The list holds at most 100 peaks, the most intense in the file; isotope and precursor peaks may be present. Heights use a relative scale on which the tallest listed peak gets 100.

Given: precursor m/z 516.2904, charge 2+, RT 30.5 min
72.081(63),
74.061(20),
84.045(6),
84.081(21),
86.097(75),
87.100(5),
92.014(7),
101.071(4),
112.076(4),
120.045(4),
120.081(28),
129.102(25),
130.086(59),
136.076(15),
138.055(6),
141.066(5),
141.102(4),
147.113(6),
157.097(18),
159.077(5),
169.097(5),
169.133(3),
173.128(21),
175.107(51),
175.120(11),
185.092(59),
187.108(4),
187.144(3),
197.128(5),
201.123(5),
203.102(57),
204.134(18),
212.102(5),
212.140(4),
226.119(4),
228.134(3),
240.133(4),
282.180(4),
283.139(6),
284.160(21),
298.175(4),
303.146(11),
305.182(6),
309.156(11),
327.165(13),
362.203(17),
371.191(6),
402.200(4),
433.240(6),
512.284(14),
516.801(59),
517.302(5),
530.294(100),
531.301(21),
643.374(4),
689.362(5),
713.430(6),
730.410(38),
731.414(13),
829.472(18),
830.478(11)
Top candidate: TTVSLPAGTGK
Certainty: confident, 99%
Formula: C44H78N12O16 | Bonds covered: 9 of 10 | Neutral mass: 1030.566 Da
Fragment assignments:
mz,ion
147.113,y(1)
204.134,y(2)
305.182,y(3)
362.203,y(4)
433.240,y(5)
530.294,y(6)
643.374,y(7)
730.410,y(8)
829.472,y(9)
203.102,b(2)
129.102,y(1)-H2O
130.086,y(1)-NH3
187.108,y(2)-NH3
512.284,y(6)-H2O
185.092,b(2)-H2O
284.160,b(3)-H2O
371.191,b(4)-H2O
74.061,a(1)
175.107,a(2)
141.066,int. GT-H2O
141.102,int. PA-CO
159.077,int. GT
169.097,int. PA
173.128,int. TV-CO
201.123,int. TV
226.119,int. PAG
282.180,int. LPA
298.175,int. SLP
327.165,int. PAGT
72.081,imm. V
84.081,imm. K-NH3
86.097,imm. L/I
87.100,imm. L/I 13C
531.301,y(6) 13C
731.414,y(8) 13C
830.478,y(9) 13C

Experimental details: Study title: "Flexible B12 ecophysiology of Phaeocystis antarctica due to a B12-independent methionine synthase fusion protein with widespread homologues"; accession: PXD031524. Sample: Phaeocystis antarctica. Tryptic digests of culture proteins; trap and C18 reverse-phase nano-LC (140 min gradient) on a Q Exactive Orbitrap, data-dependent top-10 MS2, label-free. Protease: trypsin. Acquisition instrument: Q Exactive.